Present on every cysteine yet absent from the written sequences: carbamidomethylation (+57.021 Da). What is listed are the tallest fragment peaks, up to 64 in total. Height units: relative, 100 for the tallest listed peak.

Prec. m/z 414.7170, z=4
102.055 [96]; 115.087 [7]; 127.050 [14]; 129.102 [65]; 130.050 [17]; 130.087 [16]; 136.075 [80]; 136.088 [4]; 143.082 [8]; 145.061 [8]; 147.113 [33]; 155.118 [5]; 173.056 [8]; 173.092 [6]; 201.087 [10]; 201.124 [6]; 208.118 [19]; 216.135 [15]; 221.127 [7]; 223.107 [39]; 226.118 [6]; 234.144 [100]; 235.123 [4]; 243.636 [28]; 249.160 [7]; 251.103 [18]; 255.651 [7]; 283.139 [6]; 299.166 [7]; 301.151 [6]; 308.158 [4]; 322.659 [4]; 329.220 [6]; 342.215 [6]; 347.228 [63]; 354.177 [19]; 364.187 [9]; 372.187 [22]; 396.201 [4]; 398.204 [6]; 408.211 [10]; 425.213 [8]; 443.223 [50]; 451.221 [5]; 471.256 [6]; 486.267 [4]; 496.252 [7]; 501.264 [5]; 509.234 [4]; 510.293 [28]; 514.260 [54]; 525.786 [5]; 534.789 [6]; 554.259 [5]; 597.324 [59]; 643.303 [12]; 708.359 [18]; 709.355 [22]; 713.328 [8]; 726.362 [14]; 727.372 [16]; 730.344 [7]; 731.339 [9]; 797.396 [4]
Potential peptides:
- GDKAAAEAYFGKAAGTK | 99%
Formula: C73H114N20O24 | Theoretical neutral mass: 1654.8315 Da | Error: +4.5 ppm | Neutral mass: 1654.839 Da | Residues the ladder does not order: G1-D2, A8-A14, G15-T16
Fragment matches: {"102.06": "immonium E", "136.08": "immonium Y", "129.10": "y1-18", "514.26": "b6", "443.22": "b5", "147.11": "y1", "372.19": "b4", "354.18": "b4-18", "130.09": "y1-17", "643.30": "b7", "173.06": "b2", "145.06": "a2", "425.21": "b5-18", "496.25": "b6-18", "342.22": "int(KAAA)", "301.15": "b3", "283.14": "b3-18", "451.22": "b14^3", "486.27": "a6"}

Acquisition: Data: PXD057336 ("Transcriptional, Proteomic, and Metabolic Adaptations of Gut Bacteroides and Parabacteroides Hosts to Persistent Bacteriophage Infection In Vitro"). The peptides result from digestion with trypsin. Fragmentation by HCD; spectra measured on Orbitrap Exploris 480.